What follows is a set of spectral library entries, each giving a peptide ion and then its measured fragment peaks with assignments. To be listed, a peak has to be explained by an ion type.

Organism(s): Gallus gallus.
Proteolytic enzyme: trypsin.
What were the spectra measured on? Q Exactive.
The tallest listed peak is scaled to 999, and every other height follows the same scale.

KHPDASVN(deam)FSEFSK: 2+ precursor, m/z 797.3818
110.072	613	Imm-H
120.081	146	Imm-F
129.102	643	y1-18
234.143	169	y2
249.135	77	b2-17
266.161	493	b2
284.123	56	internal PDA
381.212	137	y3
597.288	132	y5
664.804	108	y12^2
724.329	200	b13^2
733.333	208	y13^2
744.355	384	y6
859.384	416	y7
958.448	64	y8
1045.484	105	y9
1116.519	158	y10
1231.543	103	y11
1310.581	76	y12-18
1328.601	999	y12
Chance of being right: 0.99

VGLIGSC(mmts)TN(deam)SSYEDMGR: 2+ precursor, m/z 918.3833
136.076	181	Imm-Y
175.117	242	y1
245.077	257	internal ED
270.181	736	b3
363.181	395	y3
478.209	127	y4
857.343	150	y7
944.377	639	y8
1059.406	380	y9
1160.433	316	y10
1309.438	272	y11
1396.473	270	y12
1435.478	115	y13-18
1453.502	999	y13
Chance of being right: 0.99

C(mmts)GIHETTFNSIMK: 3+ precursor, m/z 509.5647
104.054	102	Imm-M
110.072	308	Imm-H
120.081	999	Imm-F
122.008	152	a1
130.085	167	y1-17
143.117	186	internal GI-28
147.113	287	y1
171.113	195	internal GI
201.122	280	internal SI
262.118	57	internal FN
267.109	99	internal HE
278.154	323	y2
297.156	62	internal NSI-18
315.166	87	internal NSI
391.234	67	y3
457.169	62	b4
478.271	123	y4
575.288	83	y5-17
592.314	198	y5
604.293	68	y10^2
739.379	122	y6
770.297	70	b7-18
Chance of being right: 0.99

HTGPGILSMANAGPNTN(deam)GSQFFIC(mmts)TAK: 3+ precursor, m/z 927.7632
104.053	328	Imm-M
110.072	345	Imm-H
129.102	241	y1-18
147.113	402	y1
212.103	456	internal PN
218.147	245	y2
239.114	332	b2
313.151	226	internal PNT
468.195	740	y4
563.294	409	b6
575.789	218	b12^2
581.280	444	y5
676.377	404	b7
728.345	390	y6
745.400	381	b8-18
763.411	300	b8
778.840	601	y14-18^2
787.853	383	y14^2
875.408	450	y7
894.447	358	b9
965.490	456	b10
1079.537	387	b11
1090.508	321	y9
1147.523	566	y10
1150.561	661	b12
1189.568	289	b13-18
1207.600	999	b13
1262.553	722	y11
1363.608	390	y12
1574.675	258	y14
Chance of being right: 0.98